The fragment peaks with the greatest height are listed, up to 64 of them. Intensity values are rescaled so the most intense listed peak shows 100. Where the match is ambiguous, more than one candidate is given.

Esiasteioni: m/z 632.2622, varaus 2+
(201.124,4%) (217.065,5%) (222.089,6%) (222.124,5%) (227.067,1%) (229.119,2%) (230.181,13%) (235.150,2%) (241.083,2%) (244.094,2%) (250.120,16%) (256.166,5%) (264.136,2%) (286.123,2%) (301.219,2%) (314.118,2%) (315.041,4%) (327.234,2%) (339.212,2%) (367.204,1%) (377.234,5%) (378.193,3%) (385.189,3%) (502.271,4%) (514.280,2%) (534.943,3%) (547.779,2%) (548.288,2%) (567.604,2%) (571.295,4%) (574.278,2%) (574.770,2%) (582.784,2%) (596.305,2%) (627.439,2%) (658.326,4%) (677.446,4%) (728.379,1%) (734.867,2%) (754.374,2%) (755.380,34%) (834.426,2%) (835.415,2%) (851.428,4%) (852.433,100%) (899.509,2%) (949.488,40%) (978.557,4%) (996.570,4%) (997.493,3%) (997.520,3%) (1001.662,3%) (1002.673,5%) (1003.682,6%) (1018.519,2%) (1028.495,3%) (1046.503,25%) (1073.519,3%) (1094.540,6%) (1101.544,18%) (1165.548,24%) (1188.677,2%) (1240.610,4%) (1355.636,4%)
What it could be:
#1 M[Oxidation]S[Phospho]PPPSGFGER[Label:13C(6)], probability 99%
Modifications: oxidation on M1, phosphorylation on S2 and a heavy SILAC label on R11
Elemental formula: C44[13C]6H77N14O20PS
Theoretical neutral mass: 1262.5098 Da
Precursor mass error: +0.0 ppm
Matched intensity: 46%
Protein: Isoform 2 of Ribonucleoprotein PTB-binding 1 (RAVER1, Q8IY67-2)
Measured neutral mass: 1262.510 Da
Peak identities: 367.204: y3 +GER[Label:13C(6)], 571.295: y5 +GF, 658.326: y6 +S, 755.380: y7 +P, 378.193: y7²⁺, 852.433: y8 +P, 949.488: y9 +P, 315.041: b2 +M[Oxidation]S[Phospho], 834.426: y8-H2O, 217.065: b2-H3PO4, 314.118: b3-H3PO4

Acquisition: Source organism: Homo sapiens. The digestion used trypsin. The instrument was Q Exactive HF-X. The peak lists were processed by MaxQuant, which moves fragments of known charge to their 1+ m/z.